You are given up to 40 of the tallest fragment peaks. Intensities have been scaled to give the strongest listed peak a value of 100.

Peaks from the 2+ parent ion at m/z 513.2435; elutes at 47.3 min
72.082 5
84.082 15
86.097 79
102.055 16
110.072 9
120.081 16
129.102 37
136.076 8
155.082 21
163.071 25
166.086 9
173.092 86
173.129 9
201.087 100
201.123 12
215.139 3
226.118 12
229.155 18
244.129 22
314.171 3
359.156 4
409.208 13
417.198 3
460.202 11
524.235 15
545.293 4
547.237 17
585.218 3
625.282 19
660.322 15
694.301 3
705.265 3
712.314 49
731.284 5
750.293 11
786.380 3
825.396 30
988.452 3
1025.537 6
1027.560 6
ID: AELSTDKDF (firm)
Modifications: none
Chemical formula: C44H68N10O18
Calculated mass: 1024.4713 Da
Intensity explained: 71%
Species: Homo sapiens
Peak identities: 166.09 (y1), 409.21 (y3), 524.24 (y4), 625.28 (y5), 712.31 (y6), 825.40 (y7), 201.09 (b2), 314.17 (b3), 694.30 (y6-H2O), 173.09 (a2), 173.13 (internal LS-CO), 201.12 (internal LS), 244.13 (internal DK), 359.16 (internal DKD), 417.20 (internal LSTD), 460.20 (internal TDKD), 84.08 (immonium K-NH3), 86.10 (immonium L/I), 102.06 (immonium E), 120.08 (immonium F)

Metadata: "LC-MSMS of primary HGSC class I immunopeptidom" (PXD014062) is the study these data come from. Sample organism: Homo sapiens. Survey of the MHC class I immunopeptidome of primary high-grade serous ovarian cancer tumors to find tumor-specific antigens, including those from non-exonic and aberrantly expressed sequences. Each tumor was analysed separately, with some tumors injected twice; there are no treatment or control groups. Conditions of this sample: material: ovarian tumor tissue; clinical group: high-grade serous ovarian carcinoma; extract: MHC class I immunoprecipitated peptides (W6/32). There was no protease digestion in this experiment. Instrument for these spectra: Q Exactive HF.